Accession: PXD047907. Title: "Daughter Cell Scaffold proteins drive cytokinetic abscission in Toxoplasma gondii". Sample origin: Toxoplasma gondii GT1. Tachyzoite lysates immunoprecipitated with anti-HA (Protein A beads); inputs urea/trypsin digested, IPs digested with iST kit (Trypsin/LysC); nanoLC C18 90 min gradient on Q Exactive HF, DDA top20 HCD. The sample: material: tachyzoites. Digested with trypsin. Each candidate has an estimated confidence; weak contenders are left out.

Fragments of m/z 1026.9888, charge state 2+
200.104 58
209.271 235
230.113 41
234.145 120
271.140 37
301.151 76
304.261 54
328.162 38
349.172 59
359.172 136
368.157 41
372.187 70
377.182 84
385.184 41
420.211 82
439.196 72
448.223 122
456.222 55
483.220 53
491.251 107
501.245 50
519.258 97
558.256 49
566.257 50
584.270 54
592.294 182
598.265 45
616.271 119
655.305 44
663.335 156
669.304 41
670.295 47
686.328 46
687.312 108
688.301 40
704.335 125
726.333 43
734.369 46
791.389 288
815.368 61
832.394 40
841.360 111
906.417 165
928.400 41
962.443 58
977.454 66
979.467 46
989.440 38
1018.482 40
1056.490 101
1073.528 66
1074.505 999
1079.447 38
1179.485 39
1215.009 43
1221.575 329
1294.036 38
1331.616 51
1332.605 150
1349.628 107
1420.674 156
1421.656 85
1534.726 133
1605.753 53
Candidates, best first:
#1 FTQAANAQFPAN(+0.98)GAATAADSK, 0.99
Modified residues: deamidation on N12 | Molecular formula: C88H133N25O32 | Precursor mass error: +4.0 ppm | Explained intensity: 78% | Bond coverage: 17 of 20 | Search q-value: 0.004 | Taxon: Toxoplasma gondii
Peak assignments:
* 200.10 = internal-QA
* 230.11 = internal-TQ
* 234.15 = y2
* 271.14 = internal-QAA
* 301.15 = internal-TQA
* 328.16 = internal-AANA
* 349.17 = y3
* 359.17 = b3-H2O
* 372.19 = internal-TQAA
* 377.18 = b3
* 385.18 = internal-QAAN
* 420.21 = y4
* 448.22 = b4
* 483.22 = internal-PAN(+0.98)GAA
* 491.25 = y5
* 501.25 = b5-H2O
* 519.26 = b5
* 592.29 = y6
* 616.27 = b6-NH3
* 663.34 = y7
* 686.33 = b7-H2O
* 687.31 = b7-NH3
* 704.34 = b7
* 734.37 = y8
* 791.39 = y9
* 815.37 = b8-NH3
* 832.39 = b8
* 906.42 = y10
* 962.44 = b9-NH3
* 977.45 = y11
* 979.47 = b9
* 1018.48 = parent-NH3++
* 1056.49 = y12-H2O
* 1074.51 = y12
* 1221.58 = y13
* 1331.62 = y14-H2O
* 1332.61 = y14-NH3
* 1349.63 = y14
* 1420.67 = y15
* 1534.73 = y16
* 1605.75 = y17